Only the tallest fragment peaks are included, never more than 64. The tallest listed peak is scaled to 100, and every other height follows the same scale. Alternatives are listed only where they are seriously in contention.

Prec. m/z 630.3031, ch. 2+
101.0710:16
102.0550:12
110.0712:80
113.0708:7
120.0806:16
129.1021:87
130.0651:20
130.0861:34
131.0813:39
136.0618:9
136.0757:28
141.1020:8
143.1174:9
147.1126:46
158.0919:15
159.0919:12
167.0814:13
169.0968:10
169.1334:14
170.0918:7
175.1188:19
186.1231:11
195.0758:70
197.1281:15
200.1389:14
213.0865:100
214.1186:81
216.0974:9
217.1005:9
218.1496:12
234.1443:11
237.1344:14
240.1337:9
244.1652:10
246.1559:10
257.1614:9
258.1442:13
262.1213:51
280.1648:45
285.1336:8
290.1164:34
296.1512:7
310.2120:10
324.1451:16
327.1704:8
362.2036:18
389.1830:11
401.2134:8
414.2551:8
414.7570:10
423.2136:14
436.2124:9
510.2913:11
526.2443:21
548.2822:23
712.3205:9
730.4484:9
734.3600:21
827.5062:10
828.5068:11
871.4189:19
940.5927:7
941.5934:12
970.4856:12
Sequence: (+57.02)-TMVHWWSQK [0.55]; alternatively TM(+57.02)VHWWSQK [0.15]
Observed mass: 1258.592 Da
Identified fragments for the first candidate:
147.1126 → y1 +K
362.2036 → y3 +SQ
548.2822 → y4 +W
734.3600 → y5 +W
871.4189 → y6 +H
436.2124 → y6++
970.4856 → y7 +V
290.1164 → b2 +(+57.02)-TM
389.1830 → b3 +V
526.2443 → b4 +H
712.3205 → b5 +W
129.1021 → y1-H2O
130.0861 → y1-NH3
257.1614 → y2-H2O
258.1442 → y2-NH3
131.0813 → a1
262.1213 → a2
423.2136 → internal VHW
101.0710 → immonium Q
110.0712 → immonium H
159.0919 → immonium W

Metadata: Sample: Escherichia coli. Peptides were produced with trypsin as the protease. Instrument: Q Exactive (fragmentation by HCD).